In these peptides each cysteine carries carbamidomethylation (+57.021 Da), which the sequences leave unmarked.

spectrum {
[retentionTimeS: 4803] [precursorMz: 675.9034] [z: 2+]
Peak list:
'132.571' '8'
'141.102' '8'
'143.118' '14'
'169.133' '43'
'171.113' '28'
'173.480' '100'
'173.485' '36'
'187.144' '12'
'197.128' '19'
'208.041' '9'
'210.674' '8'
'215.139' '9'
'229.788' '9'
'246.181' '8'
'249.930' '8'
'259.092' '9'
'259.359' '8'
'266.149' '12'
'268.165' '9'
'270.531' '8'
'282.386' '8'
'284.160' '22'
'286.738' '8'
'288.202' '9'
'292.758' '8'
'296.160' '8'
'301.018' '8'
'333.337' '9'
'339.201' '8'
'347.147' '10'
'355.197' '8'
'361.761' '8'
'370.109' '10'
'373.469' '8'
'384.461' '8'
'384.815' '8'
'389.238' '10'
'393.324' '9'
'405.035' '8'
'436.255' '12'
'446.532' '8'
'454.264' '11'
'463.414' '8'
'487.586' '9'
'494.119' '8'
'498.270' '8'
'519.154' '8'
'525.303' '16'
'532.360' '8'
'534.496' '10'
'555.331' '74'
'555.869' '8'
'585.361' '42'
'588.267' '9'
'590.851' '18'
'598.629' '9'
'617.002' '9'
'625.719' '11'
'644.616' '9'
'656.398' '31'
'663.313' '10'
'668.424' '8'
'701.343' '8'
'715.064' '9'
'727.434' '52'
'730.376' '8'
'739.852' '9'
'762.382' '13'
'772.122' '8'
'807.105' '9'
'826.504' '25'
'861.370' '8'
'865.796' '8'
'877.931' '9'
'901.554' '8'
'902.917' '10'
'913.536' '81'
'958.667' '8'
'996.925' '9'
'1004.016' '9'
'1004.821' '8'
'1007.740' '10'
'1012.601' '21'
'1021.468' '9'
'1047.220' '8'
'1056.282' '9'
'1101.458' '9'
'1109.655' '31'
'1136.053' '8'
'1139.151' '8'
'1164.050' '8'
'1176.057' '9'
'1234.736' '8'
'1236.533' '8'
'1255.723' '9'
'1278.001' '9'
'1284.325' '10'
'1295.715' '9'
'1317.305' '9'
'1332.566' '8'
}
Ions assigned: y3 +ELK 389.24, y5 +PV 585.36, y6 +A 656.40, y7 +A 727.43, y8 +V 826.50, y9 +S 913.54, y10 +V 1012.60, y11 +P 1109.66, y11++ 555.33, y12++ +A 590.85, b2 +AV 171.11, b4 +AP 339.20, b6 +VS 525.30, a2 143.12, int PVS-H2O 266.15, int VAP 268.17, int PVS 284.16, int APVS 355.20, int PVSVA 454.26
Sequence: AVAPVSVAAPVELK [99%]
Source protein: phenylalanine--tRNA ligase (CHLRE_02g079600v5, A0A2K3E0H7); Species: Chlamydomonas reinhardtii; Residues the ladder does not order: A1-V2, P10-V11, E12-K14

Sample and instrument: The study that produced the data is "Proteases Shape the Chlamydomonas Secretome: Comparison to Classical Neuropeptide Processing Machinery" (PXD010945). The analysed material came from Chlamydomonas reinhardtii. Experimental condition: material: soluble secretome of mating gametes; extract: SDS-PAGE gel slice, tryptic digest. The sample was digested using trypsin. Acquisition: HCD on Orbitrap Fusion.